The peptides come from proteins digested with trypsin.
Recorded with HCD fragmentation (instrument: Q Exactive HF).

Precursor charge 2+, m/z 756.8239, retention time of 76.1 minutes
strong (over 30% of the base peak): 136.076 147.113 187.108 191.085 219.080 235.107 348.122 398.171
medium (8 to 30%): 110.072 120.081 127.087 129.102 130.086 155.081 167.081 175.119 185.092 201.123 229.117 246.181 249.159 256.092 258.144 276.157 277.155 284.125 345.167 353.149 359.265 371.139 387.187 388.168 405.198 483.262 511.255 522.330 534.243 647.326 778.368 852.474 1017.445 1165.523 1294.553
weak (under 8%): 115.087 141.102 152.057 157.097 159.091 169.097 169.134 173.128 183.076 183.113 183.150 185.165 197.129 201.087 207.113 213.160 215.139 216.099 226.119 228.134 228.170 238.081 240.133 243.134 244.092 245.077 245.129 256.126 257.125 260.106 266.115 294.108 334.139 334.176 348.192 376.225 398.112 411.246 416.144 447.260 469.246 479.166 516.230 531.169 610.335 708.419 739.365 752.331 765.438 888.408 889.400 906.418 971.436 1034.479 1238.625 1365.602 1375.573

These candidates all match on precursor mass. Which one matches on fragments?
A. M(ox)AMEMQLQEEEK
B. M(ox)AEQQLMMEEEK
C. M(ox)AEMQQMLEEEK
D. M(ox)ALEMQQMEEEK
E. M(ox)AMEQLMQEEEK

C - M(ox)AEMQQMLEEEK.

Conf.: confident
Matched peaks:
129.102 → y1-H2O
130.086 → y1-NH3
147.113 → y1
155.081 → b2-CH4SO
191.085 → a2
219.080 → b2
258.144 → y2-H2O
276.157 → y2
284.125 → b3-CH4SO
348.122 → b3
387.187 → y3-H2O
388.168 → y3-NH3
405.198 → y3
479.166 → b4
516.230 → y4-H2O
534.243 → y4
647.326 → y5
778.368 → y6
888.408 → y7-H2O
889.400 → y7-NH3
906.418 → y7
1017.445 → y8-NH3
1034.479 → y8
1165.523 → y9
1294.553 → y10
1365.602 → y11